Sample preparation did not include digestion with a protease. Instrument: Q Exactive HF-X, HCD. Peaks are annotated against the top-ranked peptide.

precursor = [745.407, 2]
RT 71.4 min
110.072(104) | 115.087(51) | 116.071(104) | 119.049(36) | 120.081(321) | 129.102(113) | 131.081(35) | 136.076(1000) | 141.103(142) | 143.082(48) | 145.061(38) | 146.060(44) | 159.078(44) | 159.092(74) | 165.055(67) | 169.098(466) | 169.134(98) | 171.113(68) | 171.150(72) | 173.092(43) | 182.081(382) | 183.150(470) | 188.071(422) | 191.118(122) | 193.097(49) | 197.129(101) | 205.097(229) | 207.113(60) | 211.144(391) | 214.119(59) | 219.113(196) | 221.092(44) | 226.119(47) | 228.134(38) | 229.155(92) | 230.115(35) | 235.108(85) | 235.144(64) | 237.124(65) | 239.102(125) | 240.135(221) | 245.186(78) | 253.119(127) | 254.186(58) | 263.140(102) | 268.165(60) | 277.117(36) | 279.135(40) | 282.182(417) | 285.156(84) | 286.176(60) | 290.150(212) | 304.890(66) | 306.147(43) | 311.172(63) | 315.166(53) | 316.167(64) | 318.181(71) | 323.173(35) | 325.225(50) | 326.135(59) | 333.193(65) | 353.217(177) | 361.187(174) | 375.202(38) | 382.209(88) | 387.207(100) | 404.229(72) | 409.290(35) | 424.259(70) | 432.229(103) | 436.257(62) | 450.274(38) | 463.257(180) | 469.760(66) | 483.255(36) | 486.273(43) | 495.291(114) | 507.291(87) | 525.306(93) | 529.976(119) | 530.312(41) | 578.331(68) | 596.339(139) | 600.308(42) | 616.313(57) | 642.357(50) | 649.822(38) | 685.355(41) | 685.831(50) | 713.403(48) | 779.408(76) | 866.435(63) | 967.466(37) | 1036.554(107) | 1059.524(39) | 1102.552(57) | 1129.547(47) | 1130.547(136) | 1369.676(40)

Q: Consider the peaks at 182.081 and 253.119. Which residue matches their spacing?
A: Measured gap 71.038 versus residue mass 71.037: a match to alanine (A).

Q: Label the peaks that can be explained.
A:
immonium F: 120.08
immonium Y: 136.08
y1: 182.08
a2: 191.12
AAA internal: 214.12
b2: 219.11
y2-H2O: 235.11
AAP internal: 240.14
y2: 253.12
IAT-H2O internal: 268.17
PAI internal: 282.18
IAT internal: 286.18
b3: 290.15
AAAP internal: 311.17
ATAA internal: 315.17
a4: 333.19
APAI internal: 353.22
b4: 361.19
a5: 404.23
b5: 432.23
y4: 463.26
PAIATA internal: 525.31
b7: 600.31
b8: 713.40

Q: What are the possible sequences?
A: AFAAAPAIATAAPIAY (confidence 0.99)

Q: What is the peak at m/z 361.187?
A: m/z 361.187 is b4: the first 4 residues (AFAA), charge 1+.

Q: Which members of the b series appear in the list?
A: b2, b3, b4, b5, b7 and b8.

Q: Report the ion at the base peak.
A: m/z 136.076 = immonium Y; the immonium ion of tyrosine.